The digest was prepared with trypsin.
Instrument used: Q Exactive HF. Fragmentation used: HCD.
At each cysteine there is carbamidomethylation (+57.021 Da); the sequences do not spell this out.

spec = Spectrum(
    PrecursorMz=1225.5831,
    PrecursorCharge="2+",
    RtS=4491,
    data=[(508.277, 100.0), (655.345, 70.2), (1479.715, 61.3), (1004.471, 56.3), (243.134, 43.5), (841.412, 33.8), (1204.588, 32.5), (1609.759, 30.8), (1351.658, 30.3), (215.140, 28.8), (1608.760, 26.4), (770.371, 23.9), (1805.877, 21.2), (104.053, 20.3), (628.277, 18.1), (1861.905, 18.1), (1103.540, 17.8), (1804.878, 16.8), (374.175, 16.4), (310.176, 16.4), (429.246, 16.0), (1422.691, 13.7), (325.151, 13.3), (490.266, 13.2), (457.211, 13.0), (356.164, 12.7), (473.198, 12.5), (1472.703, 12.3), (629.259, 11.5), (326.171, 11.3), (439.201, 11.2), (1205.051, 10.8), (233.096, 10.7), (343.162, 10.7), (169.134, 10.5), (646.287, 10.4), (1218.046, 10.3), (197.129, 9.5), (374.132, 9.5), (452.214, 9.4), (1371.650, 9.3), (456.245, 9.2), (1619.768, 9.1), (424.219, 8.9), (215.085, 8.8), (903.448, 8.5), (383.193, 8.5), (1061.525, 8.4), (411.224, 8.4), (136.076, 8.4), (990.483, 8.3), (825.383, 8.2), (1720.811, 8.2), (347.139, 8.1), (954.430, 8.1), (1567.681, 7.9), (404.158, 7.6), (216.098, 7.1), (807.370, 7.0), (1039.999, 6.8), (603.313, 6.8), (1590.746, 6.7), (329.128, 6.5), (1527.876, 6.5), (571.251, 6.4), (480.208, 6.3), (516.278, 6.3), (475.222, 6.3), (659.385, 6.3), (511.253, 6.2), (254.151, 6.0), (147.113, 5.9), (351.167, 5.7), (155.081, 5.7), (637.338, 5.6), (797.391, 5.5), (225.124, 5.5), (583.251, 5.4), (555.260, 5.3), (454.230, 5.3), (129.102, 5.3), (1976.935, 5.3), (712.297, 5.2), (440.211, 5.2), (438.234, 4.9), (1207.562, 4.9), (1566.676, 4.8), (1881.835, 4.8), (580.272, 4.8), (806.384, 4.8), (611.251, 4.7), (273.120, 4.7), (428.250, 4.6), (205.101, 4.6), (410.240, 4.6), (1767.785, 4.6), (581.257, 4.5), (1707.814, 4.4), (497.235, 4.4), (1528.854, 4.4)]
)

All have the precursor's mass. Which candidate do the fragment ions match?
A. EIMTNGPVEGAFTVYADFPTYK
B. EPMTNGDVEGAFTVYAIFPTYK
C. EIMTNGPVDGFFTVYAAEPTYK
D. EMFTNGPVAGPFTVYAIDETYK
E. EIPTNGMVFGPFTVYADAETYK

EIMTNGPVEGAFTVYADFPTYK, choice A. Match counts for b and y ions: 22 for A, 5 for B, 12 for C, 3 for D and 6 for E.

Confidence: firm, 99%
What each peak is: 147.113 y1 +K | 310.176 y2 +Y | 411.224 y3 +T | 508.277 y4 +P | 655.345 y5 +F | 770.371 y6 +D | 841.412 y7 +A | 1004.471 y8 +Y | 1103.540 y9 +V | 1204.588 y10 +T | 1351.658 y11 +F | 1422.691 y12 +A | 1479.715 y13 +G | 1608.760 y14 +E | 1707.814 y15 +V | 1804.878 y16 +P | 1861.905 y17 +G | 243.134 b2 +EI | 374.175 b3 +M | 475.222 b4 +T | 646.287 b6 +NG | 1609.759 b15 | 129.102 y1-H2O | 490.266 y4-H2O | 637.338 y5-H2O | 1590.746 y14-H2O | 225.124 b2-H2O | 356.164 b3-H2O | 457.211 b4-H2O | 571.251 b5-H2O | 628.277 b6-H2O | 629.259 b6-NH3 | 825.383 b8-NH3 | 954.430 b9-NH3 | 215.140 a2 | 155.081 int(GP) | 169.134 int(PV-CO) | 197.129 int(PV) | 205.101 int(MT-CO) | 215.085 int(MT-H2O) | 216.098 int(TN) | 233.096 int(MT) | 254.151 int(GPV) | 273.120 int(TNG) | 326.171 int(PVE) | 329.128 int(MTN-H2O) | 347.139 int(MTN) | 383.193 int(GPVE) | 404.158 int(MTNG) | 454.230 int(PVEGA) | 511.253 int(FTVY) | 104.053 immonium M | 136.076 immonium Y | 1805.877 y16 13C